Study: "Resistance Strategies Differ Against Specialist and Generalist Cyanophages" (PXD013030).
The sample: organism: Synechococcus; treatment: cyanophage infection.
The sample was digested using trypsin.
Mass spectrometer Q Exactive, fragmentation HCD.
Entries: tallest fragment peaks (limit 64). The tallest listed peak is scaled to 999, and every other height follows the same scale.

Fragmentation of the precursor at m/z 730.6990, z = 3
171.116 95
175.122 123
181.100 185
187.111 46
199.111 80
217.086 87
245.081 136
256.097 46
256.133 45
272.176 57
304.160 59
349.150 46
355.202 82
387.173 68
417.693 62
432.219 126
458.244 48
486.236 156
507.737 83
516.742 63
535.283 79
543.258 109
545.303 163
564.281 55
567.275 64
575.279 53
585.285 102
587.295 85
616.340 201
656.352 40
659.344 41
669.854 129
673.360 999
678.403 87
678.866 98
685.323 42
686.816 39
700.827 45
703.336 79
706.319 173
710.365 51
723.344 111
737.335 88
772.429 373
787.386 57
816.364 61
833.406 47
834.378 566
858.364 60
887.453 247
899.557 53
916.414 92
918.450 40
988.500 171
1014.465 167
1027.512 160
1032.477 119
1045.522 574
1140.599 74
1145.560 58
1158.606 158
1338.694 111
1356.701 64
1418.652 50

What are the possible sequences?
MPSAVGYQPTLGTDVGALQER 98%

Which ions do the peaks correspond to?
304.160 y(2)
432.219 y(3)
545.303 y(4)
616.340 y(5)
673.360 y(6)
772.429 y(7)
887.453 y(8)
988.500 y(9)
1045.522 y(10)
1158.606 y(11)
1356.701 y(13)
486.236 b(5)
543.258 b(6)
706.319 b(7)
834.378 b(8)
1032.477 b(10)
1145.560 b(11)
1418.652 b(14)
1027.512 y(10)-H2O
1140.599 y(11)-H2O
1338.694 y(13)-H2O
669.854 y(13)-H2O++
816.364 b(8)-H2O
1014.465 b(10)-H2O
458.244 a(5)
349.150 int GYQ
575.279 int PSAVGY
585.285 int PTLGTD